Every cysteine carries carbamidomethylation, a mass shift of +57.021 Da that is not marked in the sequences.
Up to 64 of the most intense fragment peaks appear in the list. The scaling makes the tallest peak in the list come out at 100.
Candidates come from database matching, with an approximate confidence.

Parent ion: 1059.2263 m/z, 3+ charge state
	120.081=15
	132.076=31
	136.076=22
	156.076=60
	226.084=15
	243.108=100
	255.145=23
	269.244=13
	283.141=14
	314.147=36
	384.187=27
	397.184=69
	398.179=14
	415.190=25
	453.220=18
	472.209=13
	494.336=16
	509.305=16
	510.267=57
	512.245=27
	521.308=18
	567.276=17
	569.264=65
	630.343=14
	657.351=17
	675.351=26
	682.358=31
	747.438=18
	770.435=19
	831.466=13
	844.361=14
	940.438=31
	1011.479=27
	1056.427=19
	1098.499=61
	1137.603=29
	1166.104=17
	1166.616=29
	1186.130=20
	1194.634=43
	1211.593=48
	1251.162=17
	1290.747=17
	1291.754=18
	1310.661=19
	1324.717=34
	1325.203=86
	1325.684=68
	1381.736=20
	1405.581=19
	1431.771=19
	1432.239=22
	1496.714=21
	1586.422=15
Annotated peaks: immonium F at 120.081 | y1 at 156.076 | b2-17 at 226.084 | b2 at 243.108 | y2 at 255.145 | b3 at 314.147 | y3 at 384.187 | b4-18 at 397.184 | b4 at 415.190 | b5-18 at 510.267 | y5 at 512.245 | y6 at 569.264 | b6 at 675.351 | y7 at 682.358 | b17-18^2 at 831.466 | y9 at 940.438 | y10 at 1011.479 | y11 at 1098.499 | y23^2 at 1137.603 | y24^2 at 1166.104 | y24^2 iso1 at 1166.616 | y25-17^2 at 1186.130 | y25^2 at 1194.634 | y12 at 1211.593 | y26^2 at 1251.162 | y13 at 1310.661 | y27^2 at 1324.717 | y29^2 at 1431.771 | y15 at 1496.714
Proposed sequence: NQATIFLGGPPLVKAATGEVISAEELGGAEVH
Match confidence: 0.99
Modifications: none | Monoisotopic mass: 3174.6561 Da | Precursor error: +0.3 ppm | Cleavages seen: 20 of 31 | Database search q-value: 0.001 | Precursor neutral mass: 3174.657 Da | Peptide ends: one end was not made by the enzyme

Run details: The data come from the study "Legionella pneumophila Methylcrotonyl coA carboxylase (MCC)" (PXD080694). Species in the dataset: Legionella pneumophila subsp. pneumophila and Legionella pneumophila subsp. pneumophila str. Philadelphia 1. StrepXT affinity purification, SDS-PAGE, gel band excision, digestion, LC-MS/MS on Orbitrap Exploris 240. The sample: strain: Philadelphia 1 (ATCC 33152); extract: StrepXT affinity purification, SDS-PAGE gel band. Peptides were produced with trypsin as the protease. Acquisition instrument: Orbitrap Exploris 240.